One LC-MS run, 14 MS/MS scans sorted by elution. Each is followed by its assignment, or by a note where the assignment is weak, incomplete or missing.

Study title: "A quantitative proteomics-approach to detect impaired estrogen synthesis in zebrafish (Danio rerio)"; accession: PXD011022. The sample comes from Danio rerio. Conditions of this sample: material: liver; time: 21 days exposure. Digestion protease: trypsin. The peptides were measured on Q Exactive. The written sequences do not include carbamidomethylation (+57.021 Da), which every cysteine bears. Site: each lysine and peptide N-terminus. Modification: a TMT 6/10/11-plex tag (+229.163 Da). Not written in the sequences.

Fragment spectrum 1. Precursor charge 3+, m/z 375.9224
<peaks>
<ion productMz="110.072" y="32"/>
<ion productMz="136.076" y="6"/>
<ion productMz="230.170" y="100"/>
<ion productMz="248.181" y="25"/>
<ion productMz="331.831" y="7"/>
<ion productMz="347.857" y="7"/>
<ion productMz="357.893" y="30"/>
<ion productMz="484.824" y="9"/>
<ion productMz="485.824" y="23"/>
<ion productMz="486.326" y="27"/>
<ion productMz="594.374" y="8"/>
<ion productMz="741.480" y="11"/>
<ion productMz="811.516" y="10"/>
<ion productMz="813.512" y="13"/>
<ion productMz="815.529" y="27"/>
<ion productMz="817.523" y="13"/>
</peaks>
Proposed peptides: unassigned

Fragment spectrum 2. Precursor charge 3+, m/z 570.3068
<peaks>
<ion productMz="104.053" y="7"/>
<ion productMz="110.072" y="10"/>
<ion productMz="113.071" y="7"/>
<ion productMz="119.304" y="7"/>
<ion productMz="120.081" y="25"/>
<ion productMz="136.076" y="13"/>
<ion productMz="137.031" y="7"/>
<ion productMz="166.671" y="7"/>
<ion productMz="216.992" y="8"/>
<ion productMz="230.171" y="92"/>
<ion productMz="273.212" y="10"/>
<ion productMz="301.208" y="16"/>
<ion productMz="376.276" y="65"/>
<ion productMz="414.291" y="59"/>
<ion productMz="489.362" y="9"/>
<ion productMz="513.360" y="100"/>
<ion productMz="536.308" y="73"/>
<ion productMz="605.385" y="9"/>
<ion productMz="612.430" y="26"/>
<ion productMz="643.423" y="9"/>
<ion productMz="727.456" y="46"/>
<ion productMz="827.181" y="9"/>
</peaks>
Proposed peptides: unidentified

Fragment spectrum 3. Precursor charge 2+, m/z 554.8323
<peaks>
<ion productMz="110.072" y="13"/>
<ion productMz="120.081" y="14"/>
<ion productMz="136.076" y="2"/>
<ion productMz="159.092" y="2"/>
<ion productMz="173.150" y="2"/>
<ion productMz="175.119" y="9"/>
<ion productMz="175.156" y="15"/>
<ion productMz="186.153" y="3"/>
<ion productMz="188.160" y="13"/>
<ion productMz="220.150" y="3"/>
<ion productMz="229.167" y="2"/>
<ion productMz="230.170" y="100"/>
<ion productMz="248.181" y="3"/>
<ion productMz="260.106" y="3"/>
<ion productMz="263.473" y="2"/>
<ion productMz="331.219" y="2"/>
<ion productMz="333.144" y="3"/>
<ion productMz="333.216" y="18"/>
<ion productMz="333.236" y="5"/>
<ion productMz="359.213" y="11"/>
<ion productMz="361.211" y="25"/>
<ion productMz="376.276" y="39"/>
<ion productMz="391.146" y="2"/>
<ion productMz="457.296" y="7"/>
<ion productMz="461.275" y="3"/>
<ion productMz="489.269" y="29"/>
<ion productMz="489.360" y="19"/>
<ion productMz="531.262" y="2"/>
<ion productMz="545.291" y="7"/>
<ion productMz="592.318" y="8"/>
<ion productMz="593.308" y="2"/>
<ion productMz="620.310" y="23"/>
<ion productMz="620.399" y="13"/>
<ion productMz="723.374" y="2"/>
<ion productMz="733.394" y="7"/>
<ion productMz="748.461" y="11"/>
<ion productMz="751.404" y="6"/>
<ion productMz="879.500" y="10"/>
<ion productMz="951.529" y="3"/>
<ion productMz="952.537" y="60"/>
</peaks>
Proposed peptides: not identified

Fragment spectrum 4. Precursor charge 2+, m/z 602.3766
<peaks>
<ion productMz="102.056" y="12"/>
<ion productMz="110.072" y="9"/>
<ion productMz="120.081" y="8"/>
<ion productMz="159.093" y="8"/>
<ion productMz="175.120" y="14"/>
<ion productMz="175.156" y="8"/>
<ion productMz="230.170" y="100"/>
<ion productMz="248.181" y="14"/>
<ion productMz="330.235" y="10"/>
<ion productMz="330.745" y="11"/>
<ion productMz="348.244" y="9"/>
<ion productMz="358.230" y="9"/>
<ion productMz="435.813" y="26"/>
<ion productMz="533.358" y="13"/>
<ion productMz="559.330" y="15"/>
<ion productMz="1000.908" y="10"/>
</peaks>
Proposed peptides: unknown

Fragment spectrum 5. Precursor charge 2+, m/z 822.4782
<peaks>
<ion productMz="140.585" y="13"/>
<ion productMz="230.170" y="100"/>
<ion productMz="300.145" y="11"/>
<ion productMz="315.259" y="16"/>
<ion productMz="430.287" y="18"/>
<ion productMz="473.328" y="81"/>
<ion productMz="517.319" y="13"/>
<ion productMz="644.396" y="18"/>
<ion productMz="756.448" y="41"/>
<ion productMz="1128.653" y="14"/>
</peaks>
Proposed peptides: {"SLSGSRAALHIFR": 0.80, "other": 0.20}
Fragment ions: 230.17 = intact tag, 430.29 = b2, 517.32 = b3, 756.45 = y6

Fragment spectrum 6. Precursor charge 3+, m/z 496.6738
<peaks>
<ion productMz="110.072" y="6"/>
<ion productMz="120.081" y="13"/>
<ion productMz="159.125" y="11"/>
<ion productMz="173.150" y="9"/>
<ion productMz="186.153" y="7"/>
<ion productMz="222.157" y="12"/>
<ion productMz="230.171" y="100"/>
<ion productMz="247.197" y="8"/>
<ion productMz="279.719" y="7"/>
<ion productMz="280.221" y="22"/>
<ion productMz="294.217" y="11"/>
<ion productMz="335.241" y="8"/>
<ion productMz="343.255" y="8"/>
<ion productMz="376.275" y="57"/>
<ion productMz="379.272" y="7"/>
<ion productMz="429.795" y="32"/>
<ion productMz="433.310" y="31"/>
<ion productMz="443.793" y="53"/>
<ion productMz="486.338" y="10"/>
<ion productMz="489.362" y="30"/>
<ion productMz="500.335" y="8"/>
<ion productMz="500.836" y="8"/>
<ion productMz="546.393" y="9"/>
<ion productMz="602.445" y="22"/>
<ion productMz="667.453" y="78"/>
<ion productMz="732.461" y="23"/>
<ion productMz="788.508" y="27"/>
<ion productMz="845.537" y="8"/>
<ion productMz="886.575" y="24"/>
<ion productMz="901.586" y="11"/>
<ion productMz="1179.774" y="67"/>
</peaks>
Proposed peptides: {"KLGELLK": 0.95}
Mods: only the fixed ones
Fragment ions: 230.17 = intact tag, 294.22 = b1^2, 376.28 = y1, 379.27 = b3^2, 443.79 = b4^2, 489.36 = y2, 500.34 = b5^2, 500.84 = b5^2 isotope, 602.45 = y3, 788.51 = y5, 886.58 = b4, 901.59 = y6

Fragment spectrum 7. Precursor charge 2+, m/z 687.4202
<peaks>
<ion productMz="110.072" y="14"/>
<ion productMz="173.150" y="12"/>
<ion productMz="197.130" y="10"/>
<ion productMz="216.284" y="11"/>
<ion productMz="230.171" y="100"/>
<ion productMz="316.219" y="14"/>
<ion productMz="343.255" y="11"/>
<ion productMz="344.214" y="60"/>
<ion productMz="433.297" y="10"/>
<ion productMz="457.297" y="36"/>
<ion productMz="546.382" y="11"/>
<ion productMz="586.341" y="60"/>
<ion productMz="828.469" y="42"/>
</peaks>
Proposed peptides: {"NLELELGK": 0.85, "other": 0.15}
Mods: only the fixed ones
Fragment ions: 230.17 = intact tag, 316.22 = a1, 344.21 = b1, 433.30 = y2, 457.30 = b2, 546.38 = y3, 586.34 = b3, 828.47 = b5

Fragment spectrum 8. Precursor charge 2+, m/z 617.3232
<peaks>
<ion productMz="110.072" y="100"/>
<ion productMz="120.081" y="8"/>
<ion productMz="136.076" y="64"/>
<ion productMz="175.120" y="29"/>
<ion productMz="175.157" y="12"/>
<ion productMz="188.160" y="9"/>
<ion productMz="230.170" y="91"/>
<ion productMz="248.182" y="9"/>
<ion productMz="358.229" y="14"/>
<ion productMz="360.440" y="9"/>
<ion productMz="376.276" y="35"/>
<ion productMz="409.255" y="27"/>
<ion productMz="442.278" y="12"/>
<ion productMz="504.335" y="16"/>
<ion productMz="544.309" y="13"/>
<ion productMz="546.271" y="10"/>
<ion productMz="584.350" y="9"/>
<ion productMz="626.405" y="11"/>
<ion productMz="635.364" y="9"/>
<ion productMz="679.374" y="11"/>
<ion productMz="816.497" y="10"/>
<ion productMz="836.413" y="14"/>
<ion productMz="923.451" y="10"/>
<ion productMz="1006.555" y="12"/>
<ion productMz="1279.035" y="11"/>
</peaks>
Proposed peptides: unidentified

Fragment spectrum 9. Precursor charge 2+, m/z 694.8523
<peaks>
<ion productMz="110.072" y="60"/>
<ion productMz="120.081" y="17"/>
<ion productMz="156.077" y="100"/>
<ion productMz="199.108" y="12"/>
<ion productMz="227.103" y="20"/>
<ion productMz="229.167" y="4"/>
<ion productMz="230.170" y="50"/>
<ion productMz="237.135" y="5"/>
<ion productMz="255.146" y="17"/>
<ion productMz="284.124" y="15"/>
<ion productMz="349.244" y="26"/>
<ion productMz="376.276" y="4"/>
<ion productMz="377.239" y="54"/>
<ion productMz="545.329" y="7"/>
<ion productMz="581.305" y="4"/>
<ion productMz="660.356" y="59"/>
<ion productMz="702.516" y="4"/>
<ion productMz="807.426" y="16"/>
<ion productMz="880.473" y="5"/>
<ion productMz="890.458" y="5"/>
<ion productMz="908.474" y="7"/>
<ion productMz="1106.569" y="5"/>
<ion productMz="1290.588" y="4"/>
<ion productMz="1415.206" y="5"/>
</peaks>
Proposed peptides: unassigned

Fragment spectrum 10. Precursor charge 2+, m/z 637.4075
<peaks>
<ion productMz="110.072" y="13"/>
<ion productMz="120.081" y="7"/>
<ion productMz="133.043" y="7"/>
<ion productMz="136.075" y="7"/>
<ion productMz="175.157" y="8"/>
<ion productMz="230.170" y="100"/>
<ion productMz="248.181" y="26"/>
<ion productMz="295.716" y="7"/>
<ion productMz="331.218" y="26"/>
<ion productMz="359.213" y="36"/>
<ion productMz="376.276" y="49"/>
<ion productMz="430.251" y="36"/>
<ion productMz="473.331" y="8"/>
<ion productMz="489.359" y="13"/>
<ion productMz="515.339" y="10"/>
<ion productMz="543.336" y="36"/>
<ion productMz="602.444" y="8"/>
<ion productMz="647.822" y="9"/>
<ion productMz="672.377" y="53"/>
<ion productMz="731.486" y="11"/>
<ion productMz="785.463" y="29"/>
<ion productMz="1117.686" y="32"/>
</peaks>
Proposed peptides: {"EALELLK": 0.70, "EALELIK": 0.20}
These differ only by I and L, which have the same mass.
Fragment ions (top candidate): 230.17 = intact tag, 331.22 = a1, 359.21 = b1, 376.28 = y1, 430.25 = b2, 489.36 = y2, 515.34 = a3, 543.34 = b3, 602.44 = y3, 672.38 = b4, 731.49 = y4, 785.46 = b5

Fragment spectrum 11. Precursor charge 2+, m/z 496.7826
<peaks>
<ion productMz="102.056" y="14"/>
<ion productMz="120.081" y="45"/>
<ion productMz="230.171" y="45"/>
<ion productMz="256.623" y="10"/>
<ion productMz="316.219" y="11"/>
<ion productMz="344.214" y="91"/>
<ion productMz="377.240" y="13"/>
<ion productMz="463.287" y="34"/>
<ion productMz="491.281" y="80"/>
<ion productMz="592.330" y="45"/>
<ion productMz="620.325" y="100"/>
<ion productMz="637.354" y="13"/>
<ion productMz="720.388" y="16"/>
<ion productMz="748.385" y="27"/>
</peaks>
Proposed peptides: unidentified

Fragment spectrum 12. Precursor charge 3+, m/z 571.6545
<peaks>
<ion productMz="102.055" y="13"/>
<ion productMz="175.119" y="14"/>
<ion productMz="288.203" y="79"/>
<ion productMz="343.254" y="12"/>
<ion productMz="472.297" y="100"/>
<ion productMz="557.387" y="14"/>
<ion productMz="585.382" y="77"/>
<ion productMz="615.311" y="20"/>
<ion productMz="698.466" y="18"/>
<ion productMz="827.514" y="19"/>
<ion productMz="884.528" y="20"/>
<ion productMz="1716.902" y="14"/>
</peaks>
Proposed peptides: {"LEQVQRENGAAIR": 0.80, "other": 0.20}
Fragment ions: 102.06 = E immonium, 175.12 = y1, 288.20 = y2, 343.25 = b1, 472.30 = b2

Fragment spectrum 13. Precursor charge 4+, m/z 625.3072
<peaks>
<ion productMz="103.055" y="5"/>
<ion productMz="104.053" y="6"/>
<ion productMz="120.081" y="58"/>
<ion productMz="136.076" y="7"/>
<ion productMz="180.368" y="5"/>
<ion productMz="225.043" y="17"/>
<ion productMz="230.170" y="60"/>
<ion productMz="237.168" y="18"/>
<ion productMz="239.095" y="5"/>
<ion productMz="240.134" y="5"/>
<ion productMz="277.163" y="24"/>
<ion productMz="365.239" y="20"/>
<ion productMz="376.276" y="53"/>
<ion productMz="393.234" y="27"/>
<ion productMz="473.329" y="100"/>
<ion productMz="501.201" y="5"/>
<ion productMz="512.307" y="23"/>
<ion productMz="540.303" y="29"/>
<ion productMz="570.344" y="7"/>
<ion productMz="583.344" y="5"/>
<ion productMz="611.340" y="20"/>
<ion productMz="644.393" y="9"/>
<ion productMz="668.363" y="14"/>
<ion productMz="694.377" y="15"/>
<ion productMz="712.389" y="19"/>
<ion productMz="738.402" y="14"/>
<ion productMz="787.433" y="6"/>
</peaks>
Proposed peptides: no confident match

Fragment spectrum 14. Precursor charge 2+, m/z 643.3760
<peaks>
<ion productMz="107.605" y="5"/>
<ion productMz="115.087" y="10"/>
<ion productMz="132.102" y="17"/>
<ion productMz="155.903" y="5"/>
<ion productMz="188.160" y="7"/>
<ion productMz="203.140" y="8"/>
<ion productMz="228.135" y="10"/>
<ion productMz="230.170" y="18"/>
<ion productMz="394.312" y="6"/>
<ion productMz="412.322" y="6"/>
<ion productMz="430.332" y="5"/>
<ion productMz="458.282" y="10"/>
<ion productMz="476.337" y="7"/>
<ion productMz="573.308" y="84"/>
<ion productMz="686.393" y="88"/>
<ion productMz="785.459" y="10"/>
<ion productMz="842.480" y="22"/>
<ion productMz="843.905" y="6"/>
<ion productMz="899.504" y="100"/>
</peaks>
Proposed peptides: no peptide assigned